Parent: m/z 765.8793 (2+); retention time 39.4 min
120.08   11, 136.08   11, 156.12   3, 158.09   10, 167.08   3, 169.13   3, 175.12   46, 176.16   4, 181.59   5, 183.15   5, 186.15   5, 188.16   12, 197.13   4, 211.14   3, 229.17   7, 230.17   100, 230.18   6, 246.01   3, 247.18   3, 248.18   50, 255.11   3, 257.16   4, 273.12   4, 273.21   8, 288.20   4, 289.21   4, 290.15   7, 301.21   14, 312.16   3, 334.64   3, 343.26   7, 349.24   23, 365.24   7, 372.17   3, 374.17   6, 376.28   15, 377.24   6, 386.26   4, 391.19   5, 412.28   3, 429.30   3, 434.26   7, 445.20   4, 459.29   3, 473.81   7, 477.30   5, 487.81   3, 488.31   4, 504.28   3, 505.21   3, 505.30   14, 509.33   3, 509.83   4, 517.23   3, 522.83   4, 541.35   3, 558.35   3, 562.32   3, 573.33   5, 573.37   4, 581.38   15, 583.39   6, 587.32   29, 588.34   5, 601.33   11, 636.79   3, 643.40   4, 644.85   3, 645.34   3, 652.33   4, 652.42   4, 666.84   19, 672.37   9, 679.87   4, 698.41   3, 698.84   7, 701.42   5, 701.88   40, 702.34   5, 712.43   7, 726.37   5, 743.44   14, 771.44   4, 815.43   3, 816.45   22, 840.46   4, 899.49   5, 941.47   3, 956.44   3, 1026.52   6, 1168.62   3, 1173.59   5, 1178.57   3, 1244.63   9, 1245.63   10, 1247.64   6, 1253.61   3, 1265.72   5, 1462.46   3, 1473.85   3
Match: (+229.16)-FGAM(+15.99)LDM(+15.99)LTDR, 99%
PTMs: a TMT 6/10/11-plex tag on the N-terminus, oxidation on M4 and oxidation on M7; Chemical formula: C62[13C]4H108N15[15N]O21S2; Share of listed intensity explained: 39%; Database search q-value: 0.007; Species: Rattus norvegicus; Order not shown by the fragments: L5-M7
Fragment matches:
immonium F: 120.08
y1-NH3: 158.09
y1: 175.12
cleaved tag: 230.17
y2-NH3: 273.12
y2: 290.15
a1: 349.24
y3-NH3: 374.17
b1: 377.24
y3: 391.19
b2: 434.26
a3: 477.30
y4: 504.28
b3: 505.30
y5-CH4SO: 587.32
b4-CH4SO: 588.34
b4: 652.33
b5-CH4SO: 701.42
y6-CH4SO: 702.34
y7-CH4SO: 815.43
b6-CH4SO: 816.45

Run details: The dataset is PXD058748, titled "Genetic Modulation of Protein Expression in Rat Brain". The sample was prepared from Rattus norvegicus. Sample details: material: whole brain. Protein digestion was performed with trypsin. Tandem mass spectra were obtained on Orbitrap Fusion by means of HCD fragmentation.